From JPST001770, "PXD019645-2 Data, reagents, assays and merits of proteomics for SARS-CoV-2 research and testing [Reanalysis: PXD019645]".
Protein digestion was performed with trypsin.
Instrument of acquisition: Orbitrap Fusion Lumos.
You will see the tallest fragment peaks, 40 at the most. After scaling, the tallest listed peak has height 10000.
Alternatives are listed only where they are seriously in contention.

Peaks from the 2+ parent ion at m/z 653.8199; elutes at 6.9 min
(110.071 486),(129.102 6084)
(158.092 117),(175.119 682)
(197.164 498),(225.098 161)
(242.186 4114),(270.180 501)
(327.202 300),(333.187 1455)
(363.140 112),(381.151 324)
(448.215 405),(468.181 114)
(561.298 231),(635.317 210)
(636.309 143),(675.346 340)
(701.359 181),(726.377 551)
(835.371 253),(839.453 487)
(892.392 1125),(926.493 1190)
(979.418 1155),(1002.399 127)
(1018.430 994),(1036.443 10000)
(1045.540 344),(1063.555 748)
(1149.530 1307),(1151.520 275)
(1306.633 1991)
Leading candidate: DQHSISYTLSR
Match confidence: 90%
Molecular formula: C55H87N17O20; Precursor mass error: -4.7 ppm; Share of listed intensity explained: 19%; Cleavages seen: 5 of 10; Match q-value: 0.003; Observed mass: 1305.625 Da
Ion assignments:
| m/z | ion |
|---|---|
| 175.119 | y1 |
| 726.377 | y6 |
| 839.453 | y7 |
| 926.493 | y8 |
| 1063.555 | y9 |
| 381.151 | b3 |
| 468.181 | b4 |
| 158.092 | y1-NH3 |
| 1045.540 | y9-H2O |
| 363.140 | b3-H2O |
| 1306.633 | p |
| 110.071 | imm H |